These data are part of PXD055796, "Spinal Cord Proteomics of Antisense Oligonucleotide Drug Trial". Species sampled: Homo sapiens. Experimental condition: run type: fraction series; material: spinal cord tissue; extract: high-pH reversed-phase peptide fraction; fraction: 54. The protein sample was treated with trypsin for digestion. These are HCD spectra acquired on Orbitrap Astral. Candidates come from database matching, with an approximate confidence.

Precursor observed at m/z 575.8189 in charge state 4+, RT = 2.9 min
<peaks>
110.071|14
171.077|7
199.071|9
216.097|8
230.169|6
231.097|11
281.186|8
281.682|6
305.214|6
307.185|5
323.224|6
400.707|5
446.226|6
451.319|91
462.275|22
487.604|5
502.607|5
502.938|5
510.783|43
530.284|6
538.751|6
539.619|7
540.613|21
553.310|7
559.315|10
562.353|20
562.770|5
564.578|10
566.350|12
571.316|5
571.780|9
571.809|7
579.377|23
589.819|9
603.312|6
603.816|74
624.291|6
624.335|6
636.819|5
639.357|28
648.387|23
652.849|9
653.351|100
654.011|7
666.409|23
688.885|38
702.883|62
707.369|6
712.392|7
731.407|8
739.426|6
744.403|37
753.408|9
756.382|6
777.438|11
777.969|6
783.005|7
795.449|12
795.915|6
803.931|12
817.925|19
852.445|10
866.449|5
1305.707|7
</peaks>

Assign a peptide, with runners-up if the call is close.
1. (+304.21)-TIETRN(+0.98)GEVVTESQK(+304.21)	98%

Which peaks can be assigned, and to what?
653.351: b9++, 451.319: y1, 603.816: b8++, 702.883: b10++, 510.783: b6++, 744.403: b11-H2O++, 579.377: y2, 666.409: y3, 648.387: b3, 562.353: y2-NH3, 817.925: b12++, 795.449: y4, 231.097: internal ET, 777.438: y4-H2O, 852.445: b13-H2O++, 753.408: b11++, 216.097: internal SQ, 305.214: intact tag, 281.682: y2-NH3++, 530.284: b7-H2O++, 571.316: prec-H2O++++

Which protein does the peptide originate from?
Peripherin (PRPH, P41219), residues 442 to 456.

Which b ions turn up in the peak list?
b3, b6, b8, b9, b10, b11 and b12.